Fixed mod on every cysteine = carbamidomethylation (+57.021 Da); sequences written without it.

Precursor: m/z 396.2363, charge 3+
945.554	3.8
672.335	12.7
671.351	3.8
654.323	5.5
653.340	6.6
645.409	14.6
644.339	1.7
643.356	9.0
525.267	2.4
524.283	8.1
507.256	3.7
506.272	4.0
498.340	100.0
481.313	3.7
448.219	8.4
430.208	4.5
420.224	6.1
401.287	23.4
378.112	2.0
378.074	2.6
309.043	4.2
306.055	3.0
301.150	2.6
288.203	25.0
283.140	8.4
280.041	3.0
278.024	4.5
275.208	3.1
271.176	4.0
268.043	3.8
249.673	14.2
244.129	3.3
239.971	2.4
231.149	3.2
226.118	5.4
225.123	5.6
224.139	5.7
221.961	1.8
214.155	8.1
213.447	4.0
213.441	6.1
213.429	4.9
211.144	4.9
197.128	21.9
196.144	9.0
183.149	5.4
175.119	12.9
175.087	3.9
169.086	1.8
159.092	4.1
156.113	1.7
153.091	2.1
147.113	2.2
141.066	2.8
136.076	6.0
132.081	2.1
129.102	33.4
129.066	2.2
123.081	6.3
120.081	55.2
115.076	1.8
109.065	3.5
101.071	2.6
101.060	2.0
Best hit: QLGDKFPIIR
Reliability: 99%
Mods: none; Theoretical neutral mass: 1185.6870 Da; Precursor mass error: +0.1 ppm; Cleavages seen: 6 of 9; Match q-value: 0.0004; Precursor neutral mass: 1185.687 Da
Fragment assignments:
945.554	3.8 <y8>
672.335	12.7 <b6-NH3>
671.351	3.8 <b6-H2O>
654.323	5.5 <?>
653.340	6.6 <?>
645.409	14.6 <y5>
644.339	1.7 <?>
643.356	9.0 <?>
525.267	2.4 <b5-NH3>
524.283	8.1 <b5-H2O>
507.256	3.7 <?>
506.272	4.0 <?>
498.340	100.0 <y4>
481.313	3.7 <y4-NH3>
448.219	8.4 <int GDKF>
430.208	4.5 <?>
420.224	6.1 <?>
401.287	23.4 <y3>
378.112	2.0 <?>
378.074	2.6 <?>
309.043	4.2 <?>
306.055	3.0 <?>
301.150	2.6 <int GDK>
288.203	25.0 <y2>
283.140	8.4 <?>
280.041	3.0 <?>
278.024	4.5 <?>
275.208	3.1 <?>
271.176	4.0 <a3>
268.043	3.8 <?>
249.673	14.2 <y4^2>
244.129	3.3 <int DK>
239.971	2.4 <?>
231.149	3.2 <?>
226.118	5.4 <?>
225.123	5.6 <b2-NH3>
224.139	5.7 <b2-H2O>
221.961	1.8 <?>
214.155	8.1 <a2>
213.447	4.0 <?>
213.441	6.1 <?>
213.429	4.9 <?>
211.144	4.9 <int PI>
197.128	21.9 <?>
196.144	9.0 <?>
183.149	5.4 <int PI-CO>
175.119	12.9 <y1>
175.087	3.9 <?>
169.086	1.8 <?>
159.092	4.1 <?>
156.113	1.7 <?>
153.091	2.1 <?>
147.113	2.2 <?>
141.066	2.8 <?>
136.076	6.0 <?>
132.081	2.1 <?>
129.102	33.4 <?>
129.066	2.2 <?>
123.081	6.3 <?>
120.081	55.2 <imm F>
115.076	1.8 <?>
109.065	3.5 <?>
101.071	2.6 <a1>
101.060	2.0 <?>

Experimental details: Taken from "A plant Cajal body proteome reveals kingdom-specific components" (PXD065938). Organism(s): Nicotiana benthamiana. The sample: material: leaf; extract: streptavidin-enriched biotinylated proteins; treatment: biotin labelling; method: Q Exactive HF, top7; pooled peak list. Protease used: trypsin. Processing: isotope clusters collapsed and converted to charge 1; other peaks left as measured.